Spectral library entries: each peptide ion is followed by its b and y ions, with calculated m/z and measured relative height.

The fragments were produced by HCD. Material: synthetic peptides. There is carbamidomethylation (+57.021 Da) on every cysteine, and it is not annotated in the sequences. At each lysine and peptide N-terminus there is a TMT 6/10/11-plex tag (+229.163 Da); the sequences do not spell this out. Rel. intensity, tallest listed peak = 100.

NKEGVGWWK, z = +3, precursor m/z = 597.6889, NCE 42
344.213 27 b1
351.239 13 b2^2
376.276 100 y1
415.760 40 b3^2
444.271 64 b4^2
493.805 24 b5^2
522.316 58 b6^2
562.355 78 y2
615.356 11 b7^2
701.471 5 b2
724.427 7 y8^2
748.434 22 y3
805.456 45 y4
830.514 14 b3
887.535 19 b4
904.524 6 y5
961.546 19 y6
986.604 5 b5
1043.625 16 b6
1090.588 6 y7
1229.704 5 b7

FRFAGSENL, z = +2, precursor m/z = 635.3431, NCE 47
132.102 53 y1
246.145 24 y2
377.239 100 b1
404.737 32 b5^2
448.253 50 b6^2
512.774 79 b7^2
533.340 50 b2
569.796 18 b8^2
680.408 9 b3
751.445 12 b4
808.467 24 b5
893.448 9 y8
895.499 15 b6
1024.541 18 b7

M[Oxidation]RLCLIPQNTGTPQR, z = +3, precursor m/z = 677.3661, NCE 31
175.119 17 y1
400.230 9 y3
403.714 2 b4^2
460.256 20 b5^2
499.754 48 y9^2
516.798 48 b6^2
558.299 13 y5
565.325 4 b7^2
629.354 9 b8^2
659.347 17 y6
686.376 7 b9^2
765.410 4 b11^2
773.390 28 y7
815.934 11 b12^2
901.449 13 y8
919.505 9 b5
928.490 7 b14^2
998.501 100 y9
1032.590 17 b6
1111.585 4 y10
1224.670 2 y11

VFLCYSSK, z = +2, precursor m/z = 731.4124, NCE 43
329.239 100 b1
376.276 29 y1
463.308 29 y2
476.307 78 b2
550.340 39 y3
589.391 35 b3
713.403 31 y4
749.422 28 b4
873.434 29 y5
912.485 7 b5
986.518 17 y6
999.517 8 b6
1086.549 3 b7
1133.586 16 y7

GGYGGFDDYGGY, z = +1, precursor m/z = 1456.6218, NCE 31
287.192 7 b1
344.213 9 b2
507.276 16 b3
564.298 12 b4
621.319 15 b5
768.388 11 b6
883.415 49 b7
998.442 100 b8
1161.505 15 b9
1218.526 12 b10
1275.548 10 b11

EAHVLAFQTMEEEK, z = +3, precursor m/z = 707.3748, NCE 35
284.158 46 b3^2
333.692 59 b4^2
359.213 2 b1
376.276 23 y1
390.234 58 b5^2
425.753 100 b6^2
430.250 9 b2
499.287 16 b7^2
505.318 25 y2
563.316 19 b8^2
567.309 43 b3
613.840 11 b9^2
634.361 31 y3
666.377 28 b4
743.882 3 b11^2
763.404 39 y4
779.461 21 b5
850.498 22 b6
894.444 26 y5
995.492 35 y6
997.567 10 b7
1123.550 9 y7
1125.625 2 b8
1270.619 7 y8
1341.656 4 y9

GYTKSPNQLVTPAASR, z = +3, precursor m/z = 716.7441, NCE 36
175.119 39 y1
251.143 4 y5^2
262.151 5 y2
287.192 11 b1
333.188 4 y3
404.225 2 y4
450.255 12 b2
454.784 20 b4^2
498.300 48 b5^2
501.278 43 y5
551.303 9 b3
602.326 38 y6
603.848 43 b7^2
667.877 100 b8^2
701.394 61 y7
724.419 77 b9^2
773.953 54 b10^2
799.465 9 y13^2
814.478 29 y8
824.477 41 b11^2
849.989 12 y14^2
908.522 12 b13^2
931.520 9 y15^2
942.537 18 y9
944.041 4 b14^2
987.557 29 b15^2
1056.580 11 y10
1153.632 46 y11
1206.688 4 b7
1240.664 20 y12
1447.831 4 b9

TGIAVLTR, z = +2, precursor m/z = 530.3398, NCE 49
175.119 72 y1
276.167 12 y2
331.218 12 b1
388.239 36 b2
389.251 13 y3
488.319 7 y4
501.323 63 b3
559.356 7 y5
572.361 100 b4
671.429 25 b5
672.440 7 y6
729.462 7 y7
784.513 2 b6